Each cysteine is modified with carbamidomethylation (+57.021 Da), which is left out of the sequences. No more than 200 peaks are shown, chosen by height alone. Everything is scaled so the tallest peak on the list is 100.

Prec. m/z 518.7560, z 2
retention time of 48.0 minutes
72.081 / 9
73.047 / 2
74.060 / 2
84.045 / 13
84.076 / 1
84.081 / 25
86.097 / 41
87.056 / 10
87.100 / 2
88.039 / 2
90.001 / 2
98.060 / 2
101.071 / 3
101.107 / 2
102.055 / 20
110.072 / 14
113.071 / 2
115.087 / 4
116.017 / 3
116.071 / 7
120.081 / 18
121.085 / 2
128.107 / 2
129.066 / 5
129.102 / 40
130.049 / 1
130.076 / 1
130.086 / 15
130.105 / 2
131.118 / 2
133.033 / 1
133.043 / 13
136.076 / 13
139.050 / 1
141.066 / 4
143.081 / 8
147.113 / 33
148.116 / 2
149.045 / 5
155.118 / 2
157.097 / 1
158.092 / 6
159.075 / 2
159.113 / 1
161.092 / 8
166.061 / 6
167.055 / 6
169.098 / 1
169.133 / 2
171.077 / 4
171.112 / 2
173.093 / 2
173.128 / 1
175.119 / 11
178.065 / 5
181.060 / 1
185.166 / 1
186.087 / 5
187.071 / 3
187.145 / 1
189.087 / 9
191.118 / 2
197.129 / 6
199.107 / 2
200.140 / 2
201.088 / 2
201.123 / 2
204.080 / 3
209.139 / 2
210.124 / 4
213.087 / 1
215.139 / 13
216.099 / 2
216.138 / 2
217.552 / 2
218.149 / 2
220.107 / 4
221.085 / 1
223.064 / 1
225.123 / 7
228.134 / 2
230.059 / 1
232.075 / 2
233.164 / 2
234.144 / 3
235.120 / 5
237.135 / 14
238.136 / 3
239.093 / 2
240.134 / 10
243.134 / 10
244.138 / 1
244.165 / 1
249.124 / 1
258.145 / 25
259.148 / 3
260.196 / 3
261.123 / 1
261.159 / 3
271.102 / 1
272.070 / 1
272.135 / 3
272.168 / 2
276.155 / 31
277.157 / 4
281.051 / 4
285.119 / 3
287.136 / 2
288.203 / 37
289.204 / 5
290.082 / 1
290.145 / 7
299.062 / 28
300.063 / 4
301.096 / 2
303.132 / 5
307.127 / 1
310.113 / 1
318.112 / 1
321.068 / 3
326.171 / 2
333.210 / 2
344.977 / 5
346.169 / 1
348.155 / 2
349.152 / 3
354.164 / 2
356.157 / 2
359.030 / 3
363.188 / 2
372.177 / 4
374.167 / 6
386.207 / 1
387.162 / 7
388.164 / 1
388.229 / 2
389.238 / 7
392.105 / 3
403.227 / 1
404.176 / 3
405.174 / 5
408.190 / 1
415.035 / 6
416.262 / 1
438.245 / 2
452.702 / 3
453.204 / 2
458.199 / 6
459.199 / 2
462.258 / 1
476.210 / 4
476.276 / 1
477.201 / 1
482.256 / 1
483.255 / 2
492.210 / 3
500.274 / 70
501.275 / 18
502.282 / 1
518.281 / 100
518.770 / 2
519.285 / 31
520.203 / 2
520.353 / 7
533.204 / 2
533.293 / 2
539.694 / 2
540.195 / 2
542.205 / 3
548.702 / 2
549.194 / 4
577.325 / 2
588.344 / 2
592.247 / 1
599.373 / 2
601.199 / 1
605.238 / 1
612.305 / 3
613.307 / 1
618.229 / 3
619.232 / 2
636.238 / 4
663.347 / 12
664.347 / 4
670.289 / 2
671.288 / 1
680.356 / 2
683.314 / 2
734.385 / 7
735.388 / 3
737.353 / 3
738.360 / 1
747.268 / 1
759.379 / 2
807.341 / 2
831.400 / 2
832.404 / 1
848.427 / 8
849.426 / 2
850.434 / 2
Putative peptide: STNAYPDLR (firm)
Modified residues: none
Formula: C44H69N13O16
Monoisotopic mass: 1035.4985 Da
Precursor error: -1.0 ppm
Share of listed intensity explained: 19%
Bond coverage: 6 of 8
Protein's organism: Homo sapiens
Order taken from the database: S1-T2, Y5-P6
Ion assignments: immonium T (74.060) | immonium L/I (86.097) | immonium N (87.056) | immonium L/I isotope (87.100) | immonium D (88.039) | immonium Y (136.076) | y1-NH3 (158.092) | a2 (161.092) | b2-H2O (171.077) | y1 (175.119) | b2 (189.087) | b3-H2O (285.119) | internal-TNA (287.136) | y2 (288.203) | y2 isotope (289.204) | b3 (303.132) | internal-PDL (326.171) | internal-NAY (349.152) | b4-H2O (356.157) | b4 (374.167) | y3-NH3 (386.207) | y3 (403.227) | y4-NH3 (483.255) | y5 (663.347) | y5 isotope (664.347) | y6 (734.385) | y6 isotope (735.388) | y7-NH3 (831.400) | y7-NH3 isotope (832.404) | y7 (848.427) | y7 isotope (849.426) | y7 2nd isotope (850.434)

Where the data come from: Biological source: Homo sapiens. Recorded for this sample: material: wound fluid; clinical group: fingertip amputation wound; treatment: silicone finger cap. Digestion enzyme: trypsin. Which instrument? Q Exactive HF.